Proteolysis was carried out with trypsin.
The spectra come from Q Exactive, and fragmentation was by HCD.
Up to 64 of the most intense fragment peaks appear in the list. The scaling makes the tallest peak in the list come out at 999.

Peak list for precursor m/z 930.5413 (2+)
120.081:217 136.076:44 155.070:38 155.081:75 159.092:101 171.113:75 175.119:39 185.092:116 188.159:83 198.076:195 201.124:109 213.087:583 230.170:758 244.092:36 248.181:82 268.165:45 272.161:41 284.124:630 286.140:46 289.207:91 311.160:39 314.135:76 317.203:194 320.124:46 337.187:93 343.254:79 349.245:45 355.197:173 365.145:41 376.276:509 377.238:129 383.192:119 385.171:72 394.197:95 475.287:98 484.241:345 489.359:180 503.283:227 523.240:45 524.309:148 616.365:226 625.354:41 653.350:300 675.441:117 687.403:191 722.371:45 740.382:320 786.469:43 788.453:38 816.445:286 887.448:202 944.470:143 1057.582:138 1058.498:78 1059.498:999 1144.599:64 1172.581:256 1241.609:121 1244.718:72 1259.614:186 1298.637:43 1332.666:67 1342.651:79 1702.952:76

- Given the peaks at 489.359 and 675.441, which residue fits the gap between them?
  The spacing comes out at 186.082. That corresponds to tryptophan (W), residue mass 186.079.

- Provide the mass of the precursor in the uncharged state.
  From (m/z − 1.00728) × 2 we get 1859.068 Da.

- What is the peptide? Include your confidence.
  [TMT6plex]-SWLAELQQWLK[TMT6plex]
P(correct): 0.99

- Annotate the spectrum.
  whole tag 230.17
y1+ 376.28
b5+ 816.45
b2+ 503.28
b3+ 616.37
b1+ 317.20
b4+ 687.40
y2+ 489.36
b7+ 1057.58
y3+ 675.44
immonium W 159.09
a2+ 475.29
a1+ 289.21
y8+ 1244.72
y4-NH3+ 786.47
a5+ 788.45